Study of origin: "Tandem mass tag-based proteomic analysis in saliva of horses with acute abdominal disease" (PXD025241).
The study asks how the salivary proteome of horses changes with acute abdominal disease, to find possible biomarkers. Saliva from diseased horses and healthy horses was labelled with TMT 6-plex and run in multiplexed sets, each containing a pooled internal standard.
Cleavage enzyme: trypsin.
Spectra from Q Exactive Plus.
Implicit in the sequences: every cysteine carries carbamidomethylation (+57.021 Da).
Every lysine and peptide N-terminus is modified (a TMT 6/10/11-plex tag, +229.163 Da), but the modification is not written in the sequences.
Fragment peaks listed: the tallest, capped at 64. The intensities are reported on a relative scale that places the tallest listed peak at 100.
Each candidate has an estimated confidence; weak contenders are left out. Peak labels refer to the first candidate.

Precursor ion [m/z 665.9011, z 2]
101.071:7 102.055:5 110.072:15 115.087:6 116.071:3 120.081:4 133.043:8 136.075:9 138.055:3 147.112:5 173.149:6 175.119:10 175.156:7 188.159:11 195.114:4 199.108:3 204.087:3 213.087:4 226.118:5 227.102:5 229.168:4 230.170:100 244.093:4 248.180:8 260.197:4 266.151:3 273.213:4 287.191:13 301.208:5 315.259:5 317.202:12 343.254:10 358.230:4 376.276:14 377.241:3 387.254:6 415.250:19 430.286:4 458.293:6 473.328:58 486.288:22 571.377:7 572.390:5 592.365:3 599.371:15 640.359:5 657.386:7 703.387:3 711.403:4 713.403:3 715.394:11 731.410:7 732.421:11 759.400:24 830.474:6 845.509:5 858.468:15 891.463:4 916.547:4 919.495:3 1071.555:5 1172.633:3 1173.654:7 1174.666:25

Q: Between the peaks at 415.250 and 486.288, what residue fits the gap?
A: A gap of 71.038 fits alanine (A), residue mass 71.037.

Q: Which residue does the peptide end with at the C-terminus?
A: Lysine (K)

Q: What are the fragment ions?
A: y1 = 376.28; y2 = 473.33; y3 = 572.39; y4 = 732.42; y5 = 845.51; y6 = 916.55; b1 = 287.19; b2 = 415.25; b3 = 486.29; b4 = 599.37; b5 = 759.40; b6 = 858.47; y4-NH3 = 715.39; a2 = 387.25; a3 = 458.29; a4 = 571.38; a5 = 731.41; a6 = 830.47; precursor-NH3²⁺ = 657.39; imm. Q = 101.07; imm. C(cam) = 133.04; tag ion = 230.17

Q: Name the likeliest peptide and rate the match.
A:
1. GQAICVPK (confidence 0.99)

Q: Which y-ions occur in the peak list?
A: y1, y2, y3, y4, y5 and y6.

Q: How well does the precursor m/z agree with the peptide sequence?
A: Compared with the calculated m/z (665.8995), the error amounts to +2.4 ppm.

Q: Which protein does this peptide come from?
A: Fc gamma binding protein (FCGBP, A0A3Q2I7S8), residues 1360 to 1367.